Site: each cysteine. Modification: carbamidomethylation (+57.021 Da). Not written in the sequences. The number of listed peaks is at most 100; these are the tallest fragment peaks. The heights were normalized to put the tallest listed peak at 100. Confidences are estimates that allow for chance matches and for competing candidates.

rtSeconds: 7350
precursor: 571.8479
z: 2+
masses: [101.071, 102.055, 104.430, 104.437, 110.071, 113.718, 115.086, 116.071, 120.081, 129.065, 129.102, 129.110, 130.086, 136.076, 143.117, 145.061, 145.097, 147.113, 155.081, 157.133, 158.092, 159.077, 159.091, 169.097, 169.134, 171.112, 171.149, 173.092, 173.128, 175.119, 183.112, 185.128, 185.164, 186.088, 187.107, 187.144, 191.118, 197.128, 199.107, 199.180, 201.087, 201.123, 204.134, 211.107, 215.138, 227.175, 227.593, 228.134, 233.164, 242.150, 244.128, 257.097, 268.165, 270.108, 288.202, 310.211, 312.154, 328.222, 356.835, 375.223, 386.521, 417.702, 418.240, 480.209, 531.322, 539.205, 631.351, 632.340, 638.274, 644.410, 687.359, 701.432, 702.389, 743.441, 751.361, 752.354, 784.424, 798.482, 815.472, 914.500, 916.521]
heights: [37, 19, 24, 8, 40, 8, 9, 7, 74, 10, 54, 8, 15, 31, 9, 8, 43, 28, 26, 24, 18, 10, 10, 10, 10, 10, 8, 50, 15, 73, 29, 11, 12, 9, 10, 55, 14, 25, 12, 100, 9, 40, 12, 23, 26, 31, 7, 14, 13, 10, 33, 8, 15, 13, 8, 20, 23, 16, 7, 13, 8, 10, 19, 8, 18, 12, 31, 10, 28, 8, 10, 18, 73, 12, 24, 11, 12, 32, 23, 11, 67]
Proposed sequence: LITIASQQLR 99%
Modifications: none | Chemical formula: C50H91N15O15 | Theoretical neutral mass: 1141.6819 Da | Precursor error: -0.6 ppm | Intensity explained: 28% | Protein's organism: Bordetella bronchiseptica | Order not shown by the fragments: S6-Q8
Peak annotations: 175.119: y(1) +R, 288.202: y(2) +L, 631.351: y(5) +SQQ, 702.389: y(6) +A, 815.472: y(7) +I, 916.521: y(8) +T, 227.175: b(2) +LI, 328.222: b(3) +T, 158.092: y(1)-NH3, 310.211: b(3)-H2O, 199.180: a(2), 101.071: imm(Q)

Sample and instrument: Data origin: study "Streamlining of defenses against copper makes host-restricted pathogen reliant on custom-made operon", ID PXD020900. The biological source of the sample is Bordetella bronchiseptica. French press lysis; ultracentrifugation into soluble and insoluble fractions; short SDS-PAGE stacking, one gel slice per sample, in-gel trypsin digestion; nanoLC C18 500 mm, 170 min gradient; Q Exactive HCD top-15 DDA. Digestion of the proteins employed trypsin. MS used: Q Exactive.